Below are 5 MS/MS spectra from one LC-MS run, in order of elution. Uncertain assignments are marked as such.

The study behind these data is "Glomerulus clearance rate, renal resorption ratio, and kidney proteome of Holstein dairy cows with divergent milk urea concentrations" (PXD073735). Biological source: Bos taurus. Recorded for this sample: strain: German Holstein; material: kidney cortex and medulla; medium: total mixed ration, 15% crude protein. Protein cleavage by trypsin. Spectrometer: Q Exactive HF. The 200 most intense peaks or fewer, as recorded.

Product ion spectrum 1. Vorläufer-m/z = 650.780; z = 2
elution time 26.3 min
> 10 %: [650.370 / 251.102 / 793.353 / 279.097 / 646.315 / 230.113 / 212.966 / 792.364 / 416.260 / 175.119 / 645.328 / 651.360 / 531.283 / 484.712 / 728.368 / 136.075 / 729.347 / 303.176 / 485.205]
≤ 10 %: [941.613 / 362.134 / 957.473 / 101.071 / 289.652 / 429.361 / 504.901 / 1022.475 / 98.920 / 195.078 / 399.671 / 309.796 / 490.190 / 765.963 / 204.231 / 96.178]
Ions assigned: 175.119 y1 +R; 303.176 y2 +Q; 416.260 y3 +L; 531.283 y4 +D; 646.315 y5 +N(+0.98); 793.353 y6 +M(+15.99); 279.097 b2 +DY; 729.347 y6-CH4SO; 362.134 b3-H2O; 490.190 b4-H2O; 251.102 a2; 230.113 int TQ; 101.071 immonium Q; 136.075 immonium Y
Peptide: DYTQM(+15.99)N(+0.98)DLQR 90%; or DYTQM(+15.99)NDLQR selected as M+1 5%
Deamidation and a 13C precursor both add about 1 Da.
Explained intensity: 49%
Bonds covered: 7 of 9
Observed mass: 1299.545 Da

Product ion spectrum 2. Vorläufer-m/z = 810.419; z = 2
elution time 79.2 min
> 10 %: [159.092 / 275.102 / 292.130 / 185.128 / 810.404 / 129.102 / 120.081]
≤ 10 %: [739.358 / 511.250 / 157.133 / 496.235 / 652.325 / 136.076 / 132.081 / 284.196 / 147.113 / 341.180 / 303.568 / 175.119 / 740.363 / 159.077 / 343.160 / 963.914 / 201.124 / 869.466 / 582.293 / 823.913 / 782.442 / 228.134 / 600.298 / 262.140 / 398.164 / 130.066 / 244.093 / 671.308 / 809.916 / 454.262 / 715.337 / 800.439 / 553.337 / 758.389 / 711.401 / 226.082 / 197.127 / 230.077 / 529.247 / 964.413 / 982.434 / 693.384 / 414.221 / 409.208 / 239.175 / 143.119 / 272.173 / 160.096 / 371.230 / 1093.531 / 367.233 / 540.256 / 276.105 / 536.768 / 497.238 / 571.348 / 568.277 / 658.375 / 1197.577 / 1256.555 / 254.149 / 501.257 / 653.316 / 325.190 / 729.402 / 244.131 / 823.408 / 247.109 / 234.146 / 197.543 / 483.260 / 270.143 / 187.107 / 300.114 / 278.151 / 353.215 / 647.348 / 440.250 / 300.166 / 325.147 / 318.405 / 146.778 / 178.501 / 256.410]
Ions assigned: 292.130 y2 +WS; 185.128 b2 +AL; 284.196 b3 +V; 371.230 b4 +S; 571.348 b6 +SL; 658.375 b7 +S; 729.402 b8 +A; 800.439 b9 +A; 715.337 y7-H2O; 353.215 b4-H2O; 440.250 b5-H2O; 553.337 b6-H2O; 711.401 b8-H2O; 782.442 b9-H2O; 869.466 b10-H2O; 157.133 a2; 228.134 int GGL; 230.077 int N(+0.98)GG; 343.160 int N(+0.98)GGL; 159.092 immonium W; 160.096 immonium W isotope
Peptide: ALVSSLSAASVN(+0.98)GGLWS 90%
Explained intensity: 39%
Bonds covered: 8 of 16
Observed mass: 1618.823 Da

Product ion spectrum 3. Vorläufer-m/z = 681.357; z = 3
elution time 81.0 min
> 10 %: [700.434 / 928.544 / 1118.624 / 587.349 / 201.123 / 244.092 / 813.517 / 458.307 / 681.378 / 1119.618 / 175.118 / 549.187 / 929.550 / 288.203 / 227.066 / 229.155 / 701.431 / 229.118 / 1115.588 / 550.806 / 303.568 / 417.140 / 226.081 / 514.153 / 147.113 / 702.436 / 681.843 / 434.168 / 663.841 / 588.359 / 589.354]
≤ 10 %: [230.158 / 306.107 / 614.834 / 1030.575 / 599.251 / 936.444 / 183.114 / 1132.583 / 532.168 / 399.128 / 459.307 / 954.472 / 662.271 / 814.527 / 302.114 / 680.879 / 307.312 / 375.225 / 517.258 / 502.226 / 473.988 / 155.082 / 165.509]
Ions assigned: 175.118 y1 +R; 458.307 y4 +LVA; 587.349 y5 +E; 700.434 y6 +I; 813.517 y7 +L; 928.544 y8 +D; 459.307 y4 isotope; 701.431 y6 isotope; 702.436 y6 2nd isotope; 814.527 y7 isotope; 929.550 y8 isotope
Peptide: SGRYKSYSPSDLIELVAR selected as M+1 90%
Explained intensity: 39%
Bonds covered: 6 of 17
Observed mass: 2041.049 Da (M+1 peak)

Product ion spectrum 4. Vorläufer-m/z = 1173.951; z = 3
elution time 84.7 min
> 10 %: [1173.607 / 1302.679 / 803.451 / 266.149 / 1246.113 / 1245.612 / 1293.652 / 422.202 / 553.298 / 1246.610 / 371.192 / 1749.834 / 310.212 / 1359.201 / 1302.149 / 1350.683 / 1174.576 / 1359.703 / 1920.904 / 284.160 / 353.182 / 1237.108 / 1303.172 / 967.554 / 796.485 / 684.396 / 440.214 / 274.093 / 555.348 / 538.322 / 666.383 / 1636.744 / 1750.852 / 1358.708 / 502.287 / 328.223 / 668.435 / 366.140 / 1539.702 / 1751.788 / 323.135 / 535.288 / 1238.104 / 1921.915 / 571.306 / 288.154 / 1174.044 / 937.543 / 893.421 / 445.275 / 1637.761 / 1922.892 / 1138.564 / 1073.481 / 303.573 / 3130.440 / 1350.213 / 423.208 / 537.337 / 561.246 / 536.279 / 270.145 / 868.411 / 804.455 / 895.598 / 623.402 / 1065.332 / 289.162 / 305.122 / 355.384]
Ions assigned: 803.451 y8; 328.223 b3 +LTL; 555.348 b5 +LN; 668.435 b6 +L; 796.485 b7 +Q; 967.554 b9 +GN; 1245.612 b23++; 1302.149 b24++ +L; 1358.708 b25++ +L; 502.287 y5-H2O; 310.212 b3-H2O; 537.337 b5-H2O; 538.322 b5-NH3; 1237.108 b23-NH3++; 1293.652 b24-NH3++; 1350.213 b25-NH3++; 1173.607 parent+++; 266.149 int PSV-H2O; 270.145 int SSI-H2O; 284.160 int PSV; 288.154 int SSI; 371.192 int PSVS; 571.306 int PSVSSI; 804.455 y8 isotope; 1246.113 b23++ isotope; 1246.610 b23++ 2nd isotope; 1359.201 b25++ isotope; 1359.703 b25++ 2nd isotope
Peptide: LTLLNLQGNPLC(+71.04)QAEGSSEHLAELLPSVSSILT selected as M+1 90%
Explained intensity: 49%
Bonds covered: 8 of 32
Observed mass: 3518.831 Da (M+1 peak)

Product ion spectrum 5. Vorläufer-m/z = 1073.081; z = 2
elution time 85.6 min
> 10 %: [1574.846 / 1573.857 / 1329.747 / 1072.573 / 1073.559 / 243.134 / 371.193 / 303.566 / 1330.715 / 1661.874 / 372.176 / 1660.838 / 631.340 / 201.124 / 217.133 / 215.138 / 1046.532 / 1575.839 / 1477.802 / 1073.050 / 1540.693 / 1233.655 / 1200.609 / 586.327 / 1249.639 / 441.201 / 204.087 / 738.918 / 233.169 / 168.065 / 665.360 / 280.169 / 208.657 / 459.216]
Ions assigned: -
Peptide: no confident match
Observed mass: 2144.147 Da